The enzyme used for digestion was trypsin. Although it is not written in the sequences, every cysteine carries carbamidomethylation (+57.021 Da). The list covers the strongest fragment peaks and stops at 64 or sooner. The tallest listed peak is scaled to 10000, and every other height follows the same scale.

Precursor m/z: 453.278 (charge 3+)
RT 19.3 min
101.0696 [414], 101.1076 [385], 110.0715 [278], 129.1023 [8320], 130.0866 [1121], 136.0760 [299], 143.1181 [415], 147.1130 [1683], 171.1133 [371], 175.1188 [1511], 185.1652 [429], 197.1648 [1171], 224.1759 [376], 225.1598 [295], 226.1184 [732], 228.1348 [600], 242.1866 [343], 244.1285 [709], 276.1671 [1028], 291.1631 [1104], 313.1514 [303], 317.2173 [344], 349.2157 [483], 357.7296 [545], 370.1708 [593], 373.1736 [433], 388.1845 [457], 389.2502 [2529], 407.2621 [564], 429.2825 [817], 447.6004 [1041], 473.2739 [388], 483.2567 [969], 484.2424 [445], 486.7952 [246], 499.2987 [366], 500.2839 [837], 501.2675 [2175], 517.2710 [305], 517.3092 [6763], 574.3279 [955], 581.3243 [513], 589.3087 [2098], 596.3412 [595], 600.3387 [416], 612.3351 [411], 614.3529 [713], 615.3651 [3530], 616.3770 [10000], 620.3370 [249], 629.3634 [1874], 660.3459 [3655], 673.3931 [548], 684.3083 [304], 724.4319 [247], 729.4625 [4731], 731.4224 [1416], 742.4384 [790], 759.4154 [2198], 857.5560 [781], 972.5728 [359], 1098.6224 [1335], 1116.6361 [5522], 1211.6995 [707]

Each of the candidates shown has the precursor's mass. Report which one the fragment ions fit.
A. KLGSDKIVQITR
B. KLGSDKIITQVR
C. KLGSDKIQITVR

Answer: A

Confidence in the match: 0.99
Annotated peaks: imm Q 101.0696, a1 101.1076, internal LG-CO 143.1181, internal LG 171.1133, y1 175.1188, b2-H2O 224.1759, b2-NH3 225.1598, internal VQ 228.1348, b2 242.1866, internal DK 244.1285, y2 276.1671, internal LGSD 373.1736, internal GSDK 388.1845, y3 389.2502, y7²⁺ 429.2825, prec-NH3³⁺ 447.6004, a5 473.2739, b5-H2O 483.2567, b5-NH3 484.2424, y8²⁺ 486.7952, y4-H2O 499.2987, y4-NH3 500.2839, b5 501.2675, y4 517.3092, b6-NH3 612.3351, y11²⁺ 615.3651, y5 616.3770, b6 629.3634, b7-H2O 724.4319, y6 729.4625, b7 742.4384, y7 857.5560, y10-H2O 1098.6224, y10 1116.6361, y11-H2O 1211.6995